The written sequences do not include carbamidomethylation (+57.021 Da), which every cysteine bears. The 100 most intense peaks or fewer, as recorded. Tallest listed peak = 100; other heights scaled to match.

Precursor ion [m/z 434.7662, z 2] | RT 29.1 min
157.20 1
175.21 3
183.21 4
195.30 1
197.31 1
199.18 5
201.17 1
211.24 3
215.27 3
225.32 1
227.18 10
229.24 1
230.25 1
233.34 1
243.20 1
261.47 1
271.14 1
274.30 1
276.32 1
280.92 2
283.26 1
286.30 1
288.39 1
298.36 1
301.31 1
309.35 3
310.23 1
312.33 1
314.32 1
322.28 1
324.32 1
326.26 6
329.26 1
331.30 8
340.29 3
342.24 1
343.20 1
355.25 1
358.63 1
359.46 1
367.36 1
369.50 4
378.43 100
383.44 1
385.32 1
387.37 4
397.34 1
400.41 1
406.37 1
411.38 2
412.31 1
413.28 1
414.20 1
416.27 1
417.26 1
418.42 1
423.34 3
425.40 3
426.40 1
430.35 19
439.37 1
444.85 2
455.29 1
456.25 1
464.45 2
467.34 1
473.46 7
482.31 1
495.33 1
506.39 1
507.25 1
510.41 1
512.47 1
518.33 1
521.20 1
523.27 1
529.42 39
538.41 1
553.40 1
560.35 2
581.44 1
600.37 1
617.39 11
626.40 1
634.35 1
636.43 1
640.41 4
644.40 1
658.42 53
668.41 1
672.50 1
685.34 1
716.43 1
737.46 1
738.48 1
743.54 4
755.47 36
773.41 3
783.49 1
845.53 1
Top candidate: LPEVVGVR
Est. probability: 99%
Alternative assignments: -
Mods: none | Precursor error: +0.1 ppm | Matched intensity: 68% | Bond coverage: 6 of 7 | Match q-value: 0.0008 | Precursor neutral mass: 867.518 Da | Order taken from the database: G6-V7
Annotation:
ion	m/z
y(1)	175.21
a(2)	183.21
b(2)	211.24
y(3)	331.30
b(3)	340.29
y(7)++	378.43
y(4)	430.35
y(5)	529.42
y(6)-H2O	640.41
y(6)	658.42
y(7)	755.47

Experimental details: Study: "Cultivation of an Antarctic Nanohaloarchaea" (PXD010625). Conditions of this sample: run type: fraction series; organism: Candidatus Nanohaloarchaeum antarcticus with Halorubrum lacusprofundi (enrichment co-culture); material: cells (whole cell protein extract); extract: SDS-PAGE gel slice, in-gel trypsin digest; fraction: gel slice 95-175 kDa. Digestion enzyme: trypsin. These spectra were measured on Orbitrap Fusion Lumos. Fragment masses are of low resolution, good to about 0.5 m/z.